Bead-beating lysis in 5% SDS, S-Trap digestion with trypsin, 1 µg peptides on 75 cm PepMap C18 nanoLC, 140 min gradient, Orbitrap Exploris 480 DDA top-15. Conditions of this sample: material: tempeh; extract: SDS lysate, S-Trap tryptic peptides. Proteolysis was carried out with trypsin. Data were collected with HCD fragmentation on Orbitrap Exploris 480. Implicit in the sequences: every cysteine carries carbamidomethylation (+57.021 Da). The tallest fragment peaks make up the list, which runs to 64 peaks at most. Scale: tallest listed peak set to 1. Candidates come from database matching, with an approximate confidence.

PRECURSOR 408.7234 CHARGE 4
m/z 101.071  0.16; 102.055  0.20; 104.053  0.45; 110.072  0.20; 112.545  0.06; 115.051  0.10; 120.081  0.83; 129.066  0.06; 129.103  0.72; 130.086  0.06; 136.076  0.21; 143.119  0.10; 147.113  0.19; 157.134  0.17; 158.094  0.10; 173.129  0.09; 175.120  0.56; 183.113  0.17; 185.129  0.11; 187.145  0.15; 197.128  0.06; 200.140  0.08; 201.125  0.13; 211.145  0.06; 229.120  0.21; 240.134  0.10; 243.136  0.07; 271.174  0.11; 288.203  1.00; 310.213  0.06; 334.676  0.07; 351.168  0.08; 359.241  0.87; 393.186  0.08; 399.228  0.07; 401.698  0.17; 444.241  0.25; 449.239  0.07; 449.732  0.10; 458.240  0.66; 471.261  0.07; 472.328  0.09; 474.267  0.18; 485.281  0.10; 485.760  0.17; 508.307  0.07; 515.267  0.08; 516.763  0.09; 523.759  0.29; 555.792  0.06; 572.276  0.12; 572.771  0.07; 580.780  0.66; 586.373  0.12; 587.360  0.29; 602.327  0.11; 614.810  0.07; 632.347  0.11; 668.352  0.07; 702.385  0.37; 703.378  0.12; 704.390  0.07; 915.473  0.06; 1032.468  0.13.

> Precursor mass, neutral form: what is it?
Evaluating 4 × (m/z − 1.00728) gives 1630.864 Da.

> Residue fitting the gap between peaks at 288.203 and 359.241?
With a residue mass of 71.037, alanine (A) matches the gap of 71.038.

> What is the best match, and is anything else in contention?
KQMERELMNLAIR, probability 99%

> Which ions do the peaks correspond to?
101.071  immonium Q
102.055  immonium E
104.053  immonium M
120.081  b2-H2O++
157.134  internal-LA-CO
158.094  y1-NH3
175.120  y1
185.129  internal-LA
240.134  b2-NH3
243.136  internal-EL
271.174  y2-NH3
288.203  y2
359.241  y3
393.186  b6-NH3++
401.698  b6++
449.239  b7-H2O++
449.732  b7-NH3++
458.240  b7++
471.261  y8-H2O++
472.328  y4
523.759  b8++
580.780  b9++
586.373  y5
915.473  b7